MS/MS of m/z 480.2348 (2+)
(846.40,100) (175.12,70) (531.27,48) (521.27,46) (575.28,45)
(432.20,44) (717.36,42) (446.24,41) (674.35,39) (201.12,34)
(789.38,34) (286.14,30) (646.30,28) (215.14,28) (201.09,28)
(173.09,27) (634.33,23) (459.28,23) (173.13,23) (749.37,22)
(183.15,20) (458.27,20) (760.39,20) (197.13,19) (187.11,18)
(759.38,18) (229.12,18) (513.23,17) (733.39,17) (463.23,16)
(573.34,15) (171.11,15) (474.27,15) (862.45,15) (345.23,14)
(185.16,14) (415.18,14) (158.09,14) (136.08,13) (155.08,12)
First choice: AEIDVPC(+57.02)R
Match confidence: 0.99
Modified residues: carbamidomethylation on C7 | Elemental formula: C39H66N12O14S | Calculated mass: 958.4542 Da | Mass error: +0.9 ppm | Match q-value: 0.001 | Protein: 1-deoxy-D-xylulose-5-phosphate synthase (dxs, P9WNS3) | Order not shown by the fragments: A1-E2, P6-C7
Peaks accounted for:
(846.40,100)[unknown] (175.12,70)[y1] (531.27,48)[y4] (521.27,46)[unknown] (575.28,45)[unknown]
(432.20,44)[y3] (717.36,42)[unknown] (446.24,41)[unknown] (674.35,39)[unknown] (201.12,34)[unknown]
(789.38,34)[unknown] (286.14,30)[unknown] (646.30,28)[y5] (215.14,28)[unknown] (201.09,28)[b2]
(173.09,27)[a2] (634.33,23)[unknown] (459.28,23)[unknown] (173.13,23)[unknown] (749.37,22)[unknown]
(183.15,20)[unknown] (458.27,20)[unknown] (760.39,20)[unknown] (197.13,19)[unknown] (187.11,18)[unknown]
(759.38,18)[y6] (229.12,18)[unknown] (513.23,17)[unknown] (733.39,17)[unknown] (463.23,16)[unknown]
(573.34,15)[unknown] (171.11,15)[unknown] (474.27,15)[unknown] (862.45,15)[unknown] (345.23,14)[unknown]
(185.16,14)[unknown] (415.18,14)[y3-17] (158.09,14)[y1-17] (136.08,13)[unknown] (155.08,12)[unknown]
Further peaks fit a co-eluting peptide: IGDVEAAER [z=2] - b2 171.11, b3 286.14, y4 446.24, y5 575.28, y6 674.35, y7 789.38, y8 846.40

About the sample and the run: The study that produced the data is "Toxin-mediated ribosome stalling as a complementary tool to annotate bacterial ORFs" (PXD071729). Taxon: Mycobacterium tuberculosis H37Rv. The proteins had been digested by trypsin. Spectra were acquired on Orbitrap Eclipse.